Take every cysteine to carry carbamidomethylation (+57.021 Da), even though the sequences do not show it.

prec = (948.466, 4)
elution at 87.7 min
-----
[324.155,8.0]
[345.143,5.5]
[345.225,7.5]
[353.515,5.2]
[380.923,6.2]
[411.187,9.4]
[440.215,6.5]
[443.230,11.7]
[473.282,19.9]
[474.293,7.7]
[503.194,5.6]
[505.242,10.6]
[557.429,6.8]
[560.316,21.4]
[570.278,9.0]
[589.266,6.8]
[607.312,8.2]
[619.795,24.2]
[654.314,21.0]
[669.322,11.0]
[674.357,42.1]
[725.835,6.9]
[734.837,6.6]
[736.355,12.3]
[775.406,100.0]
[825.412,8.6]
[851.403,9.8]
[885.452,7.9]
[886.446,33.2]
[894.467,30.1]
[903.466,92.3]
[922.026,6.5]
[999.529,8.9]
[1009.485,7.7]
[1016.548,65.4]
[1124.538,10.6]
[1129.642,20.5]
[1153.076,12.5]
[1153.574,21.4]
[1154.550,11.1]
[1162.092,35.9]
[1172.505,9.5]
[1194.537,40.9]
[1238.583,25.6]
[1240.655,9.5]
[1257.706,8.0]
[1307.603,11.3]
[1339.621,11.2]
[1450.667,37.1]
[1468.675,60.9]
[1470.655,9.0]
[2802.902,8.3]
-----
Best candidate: ETPSCPKPVQDTQPPESPVENSEQLLQTNSGAVAR (0.90)
Mods: only the fixed ones | Formula: C158H256N46O60S | Calculated monoisotopic mass: 3789.8116 Da | Share of listed intensity explained: 73% | Backbone bonds with an ion: 11 of 34 | Source protein: Mitochondrial antiviral-signaling protein (Mavs, Q8VCF0) | Organism: Mus musculus | Neutral mass: 3789.835 Da | Order not shown by the fragments: E1-Q10, D11-Q13, P14-E23, G31-A32, V33-R35
Fragment assignments:
345.23: y(3)
473.28: y(5)
560.32: y(6)
674.36: y(7)
775.41: y(8)
903.47: y(9)
1016.55: y(10)
1129.64: y(11)
1257.71: y(12)
1162.09: y(22)++
1124.54: b(10)
1468.68: b(13)
734.84: b(13)++
885.45: y(9)-H2O
886.45: y(9)-NH3
443.23: y(9)-H2O++
999.53: y(10)-NH3
1240.66: y(12)-NH3
1153.08: y(22)-H2O++
1153.57: y(22)-NH3++
1450.67: b(13)-H2O
725.84: b(13)-H2O++
1194.54: b(22)-NH3++
324.16: PPE internal
345.14: QDT internal
411.19: PPES internal
440.22: PVQD internal
607.31: PPESPV internal
669.32: PVQDTQ internal

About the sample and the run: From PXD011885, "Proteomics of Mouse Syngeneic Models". The sample originates from Mus musculus. Experimental condition: strain: EL4; tumor type: T cell lymphoma; extract: membrane-enriched fraction. Proteins were digested with trypsin. Instrument = Q Exactive; fragmentation = HCD.